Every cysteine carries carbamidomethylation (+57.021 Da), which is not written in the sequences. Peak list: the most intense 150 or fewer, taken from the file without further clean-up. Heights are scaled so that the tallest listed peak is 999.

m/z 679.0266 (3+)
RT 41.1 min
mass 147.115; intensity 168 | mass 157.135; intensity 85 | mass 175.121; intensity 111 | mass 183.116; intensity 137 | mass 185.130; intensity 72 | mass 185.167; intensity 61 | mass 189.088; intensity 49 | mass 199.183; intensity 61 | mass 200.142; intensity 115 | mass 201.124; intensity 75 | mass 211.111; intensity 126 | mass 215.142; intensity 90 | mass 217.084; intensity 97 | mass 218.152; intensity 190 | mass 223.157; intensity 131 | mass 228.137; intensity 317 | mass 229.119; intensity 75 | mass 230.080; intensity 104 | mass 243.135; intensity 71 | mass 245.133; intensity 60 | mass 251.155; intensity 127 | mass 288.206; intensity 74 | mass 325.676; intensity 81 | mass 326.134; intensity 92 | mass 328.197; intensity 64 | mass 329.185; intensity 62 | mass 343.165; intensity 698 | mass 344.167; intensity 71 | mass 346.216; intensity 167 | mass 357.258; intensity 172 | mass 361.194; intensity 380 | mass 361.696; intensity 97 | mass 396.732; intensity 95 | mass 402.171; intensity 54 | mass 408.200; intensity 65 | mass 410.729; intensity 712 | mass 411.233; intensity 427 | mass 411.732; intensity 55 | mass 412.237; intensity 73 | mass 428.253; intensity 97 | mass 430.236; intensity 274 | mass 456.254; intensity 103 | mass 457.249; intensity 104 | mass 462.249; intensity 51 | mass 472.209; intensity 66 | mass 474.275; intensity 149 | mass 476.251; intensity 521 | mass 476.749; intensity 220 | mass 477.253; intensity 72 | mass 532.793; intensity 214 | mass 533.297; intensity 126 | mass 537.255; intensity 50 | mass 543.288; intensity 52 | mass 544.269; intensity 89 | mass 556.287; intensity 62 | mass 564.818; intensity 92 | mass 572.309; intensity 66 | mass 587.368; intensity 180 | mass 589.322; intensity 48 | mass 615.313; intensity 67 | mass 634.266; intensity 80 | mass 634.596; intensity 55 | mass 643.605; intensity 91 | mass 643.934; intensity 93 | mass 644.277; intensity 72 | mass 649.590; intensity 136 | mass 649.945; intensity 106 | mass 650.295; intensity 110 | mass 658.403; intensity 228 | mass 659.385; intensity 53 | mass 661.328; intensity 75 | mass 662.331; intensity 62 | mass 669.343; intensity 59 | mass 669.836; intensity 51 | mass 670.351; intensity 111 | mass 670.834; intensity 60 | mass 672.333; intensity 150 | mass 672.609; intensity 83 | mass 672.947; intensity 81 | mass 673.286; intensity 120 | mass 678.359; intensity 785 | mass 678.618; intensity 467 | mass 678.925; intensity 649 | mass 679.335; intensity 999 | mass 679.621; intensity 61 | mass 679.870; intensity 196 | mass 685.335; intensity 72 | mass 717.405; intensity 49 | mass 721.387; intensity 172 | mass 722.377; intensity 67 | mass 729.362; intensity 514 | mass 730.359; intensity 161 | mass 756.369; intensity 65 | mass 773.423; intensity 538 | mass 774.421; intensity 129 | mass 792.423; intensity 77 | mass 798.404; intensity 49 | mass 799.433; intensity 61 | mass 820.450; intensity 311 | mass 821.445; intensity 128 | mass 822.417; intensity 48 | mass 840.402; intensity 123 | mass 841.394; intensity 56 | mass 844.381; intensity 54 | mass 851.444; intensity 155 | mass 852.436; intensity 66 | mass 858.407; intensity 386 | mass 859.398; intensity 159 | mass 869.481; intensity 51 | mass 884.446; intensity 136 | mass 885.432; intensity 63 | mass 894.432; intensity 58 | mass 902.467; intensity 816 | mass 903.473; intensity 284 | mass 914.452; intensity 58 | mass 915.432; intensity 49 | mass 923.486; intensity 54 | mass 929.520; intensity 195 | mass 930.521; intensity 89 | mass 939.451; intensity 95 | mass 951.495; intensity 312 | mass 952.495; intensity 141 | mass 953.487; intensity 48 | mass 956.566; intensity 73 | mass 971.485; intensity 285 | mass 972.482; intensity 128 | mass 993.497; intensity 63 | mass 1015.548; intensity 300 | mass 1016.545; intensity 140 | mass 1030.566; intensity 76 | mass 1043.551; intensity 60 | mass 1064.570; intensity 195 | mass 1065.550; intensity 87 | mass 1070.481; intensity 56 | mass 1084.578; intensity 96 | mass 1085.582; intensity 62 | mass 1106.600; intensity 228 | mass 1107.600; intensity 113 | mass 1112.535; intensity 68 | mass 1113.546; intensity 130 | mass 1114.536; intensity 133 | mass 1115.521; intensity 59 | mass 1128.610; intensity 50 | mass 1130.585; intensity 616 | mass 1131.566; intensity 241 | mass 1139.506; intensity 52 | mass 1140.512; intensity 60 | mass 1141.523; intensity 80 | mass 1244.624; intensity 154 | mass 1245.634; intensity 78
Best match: NRHEIAVMLLEGGANPDAK
Conf.: firm
Modifications: none
Formula: C86H143N27O28S
Calculated mass: 2034.0317 Da
Precursor error: +12.9 ppm
Matched intensity: 30%
Backbone bonds with an ion: 14 of 18
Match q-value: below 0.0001
Species: Homo sapiens
Neutral mass: 2034.058 Da
Order not shown by the fragments: N1-H3, A14-N15, P16-D17
Peak labels: 147.12 -> y1 +K, 218.15 -> y2 +A, 430.24 -> y4 +PD, 615.31 -> y6 +AN, 672.33 -> y7 +G, 729.36 -> y8 +G, 858.41 -> y9 +E, 971.49 -> y10 +L, 1084.58 -> y11 +L, 543.29 -> y16+++, 537.26 -> b4, 325.68 -> b5++ +I, 721.39 -> b6 +A, 361.19 -> b6++, 820.45 -> b7 +V, 410.73 -> b7++, 951.50 -> b8 +M, 476.25 -> b8++, 1064.57 -> b9 +L, 532.79 -> b9++, 200.14 -> y2-H2O, 201.12 -> y2-NH3, 840.40 -> y9-H2O, 953.49 -> y10-H2O, 361.70 -> b6++ isotope, 411.23 -> b7++ isotope, 411.73 -> b7++ 2nd isotope, 476.75 -> b8++ isotope, 477.25 -> b8++ 2nd isotope, 533.30 -> b9++ isotope, 730.36 -> y8 isotope, 952.50 -> b8 isotope, 972.48 -> y10 isotope, 1085.58 -> y11 isotope
Further peaks fit a co-eluting peptide: LNDLEDALQQAK/2 at m/z 679.36, with 228.14 -> b2, 343.17 -> b3, 456.25 -> b4, 474.28 -> y4, 773.42 -> y7, 884.45 -> b8, 902.47 -> y8, 1015.55 -> y9, 1130.59 -> y10, 1244.62 -> y11

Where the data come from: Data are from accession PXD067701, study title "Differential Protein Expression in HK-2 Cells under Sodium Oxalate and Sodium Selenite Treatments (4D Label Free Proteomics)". Organism(s): Homo sapiens. Urea lysis, FASP trypsin digestion; nanoLC (EASY nLC 1200, 30 cm C18, 150 min gradient) on Q Exactive HF-X, data-dependent acquisition, HCD top 60. Conditions of this sample: strain: HK-2; material: cells. The digesting enzyme was trypsin. Precursor fragmentation: HCD.